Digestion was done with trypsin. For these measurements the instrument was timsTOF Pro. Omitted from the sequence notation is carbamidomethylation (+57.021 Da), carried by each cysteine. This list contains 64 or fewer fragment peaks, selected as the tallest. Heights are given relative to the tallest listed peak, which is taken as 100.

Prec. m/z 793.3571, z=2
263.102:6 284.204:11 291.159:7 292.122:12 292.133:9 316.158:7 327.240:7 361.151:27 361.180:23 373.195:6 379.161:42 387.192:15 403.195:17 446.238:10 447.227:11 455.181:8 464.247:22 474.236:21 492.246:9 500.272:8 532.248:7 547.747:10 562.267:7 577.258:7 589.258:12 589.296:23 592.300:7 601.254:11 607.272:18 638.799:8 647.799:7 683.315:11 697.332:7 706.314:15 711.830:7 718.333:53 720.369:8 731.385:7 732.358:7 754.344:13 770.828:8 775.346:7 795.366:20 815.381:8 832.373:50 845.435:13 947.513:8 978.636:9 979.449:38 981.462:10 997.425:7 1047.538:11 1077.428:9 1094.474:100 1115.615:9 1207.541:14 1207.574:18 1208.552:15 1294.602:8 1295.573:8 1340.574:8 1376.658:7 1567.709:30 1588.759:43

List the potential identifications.
YGASIDFNEEVDAR (very high)

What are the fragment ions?
DF internal	263.102
b3	292.133
b4-H2O	361.151
y3	361.180
b4	379.161
a5	464.247
b5-H2O	474.236
b5	492.246
y9++	547.747
b6-H2O	589.258
y5	589.296
b6	607.272
y11-H2O++	638.799
y11++	647.799
y12++	683.315
y13++	711.830
y6	718.333
b7	754.344
y7	832.373
y8	979.449
b9	997.425
y9	1094.474
b11-H2O	1207.541
y10	1207.574
b11-H2O isotope	1208.552
y11	1294.602
b12	1340.574